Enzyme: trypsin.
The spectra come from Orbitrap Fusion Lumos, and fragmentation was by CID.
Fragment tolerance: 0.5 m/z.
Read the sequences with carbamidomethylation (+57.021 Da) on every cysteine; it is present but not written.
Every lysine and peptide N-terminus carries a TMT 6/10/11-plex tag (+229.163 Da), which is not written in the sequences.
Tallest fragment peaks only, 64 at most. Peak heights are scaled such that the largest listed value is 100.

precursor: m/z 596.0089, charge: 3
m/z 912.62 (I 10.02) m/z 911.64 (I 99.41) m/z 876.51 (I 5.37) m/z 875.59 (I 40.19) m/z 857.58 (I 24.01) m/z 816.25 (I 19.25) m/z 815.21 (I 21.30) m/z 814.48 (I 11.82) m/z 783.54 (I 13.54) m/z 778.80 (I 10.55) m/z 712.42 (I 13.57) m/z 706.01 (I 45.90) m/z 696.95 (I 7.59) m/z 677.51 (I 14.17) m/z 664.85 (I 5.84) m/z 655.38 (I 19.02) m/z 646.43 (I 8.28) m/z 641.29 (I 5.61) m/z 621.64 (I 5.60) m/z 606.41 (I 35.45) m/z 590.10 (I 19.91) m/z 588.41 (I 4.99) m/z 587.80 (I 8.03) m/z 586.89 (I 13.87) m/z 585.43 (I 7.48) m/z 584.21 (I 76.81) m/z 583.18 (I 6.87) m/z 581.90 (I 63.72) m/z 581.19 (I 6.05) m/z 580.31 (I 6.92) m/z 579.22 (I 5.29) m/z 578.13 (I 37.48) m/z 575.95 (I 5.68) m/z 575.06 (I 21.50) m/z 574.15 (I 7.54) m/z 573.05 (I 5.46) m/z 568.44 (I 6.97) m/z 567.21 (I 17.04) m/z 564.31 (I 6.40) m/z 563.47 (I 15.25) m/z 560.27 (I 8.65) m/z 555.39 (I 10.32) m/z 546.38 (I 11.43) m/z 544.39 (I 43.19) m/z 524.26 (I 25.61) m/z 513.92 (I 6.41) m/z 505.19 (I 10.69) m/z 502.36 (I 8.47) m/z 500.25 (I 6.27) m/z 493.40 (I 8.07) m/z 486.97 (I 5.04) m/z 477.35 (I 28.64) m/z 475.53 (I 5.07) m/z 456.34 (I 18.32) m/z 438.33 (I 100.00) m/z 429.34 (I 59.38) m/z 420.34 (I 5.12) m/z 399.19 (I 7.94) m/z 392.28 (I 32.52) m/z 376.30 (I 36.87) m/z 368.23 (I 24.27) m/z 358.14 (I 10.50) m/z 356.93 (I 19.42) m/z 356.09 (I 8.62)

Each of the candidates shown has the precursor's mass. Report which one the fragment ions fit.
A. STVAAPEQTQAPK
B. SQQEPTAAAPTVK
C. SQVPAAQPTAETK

The answer is C.

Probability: 0.99
Explained peaks: 376.30 (y1), 477.35 (y2), 606.41 (y3), 677.51 (y4), 875.59 (y6), 438.33 (y6^2+), 502.36 (y7^2+), 544.39 (b3), 641.29 (b4), 712.42 (b5), 783.54 (b6), 392.28 (b6^2+), 911.64 (b7), 456.34 (b7^2+), 555.39 (b9^2+), 655.38 (b11^2+), 706.01 (b12^2+), 588.41 (y3-H2O), 857.58 (y6-H2O), 546.38 (b9-H2O^2+), 581.90 (b10-H2O^2+), 646.43 (b11-H2O^2+), 696.95 (b12-H2O^2+), 590.10 (prec-H2O^3+), 876.51 (y6 iso1), 912.62 (b7 iso1)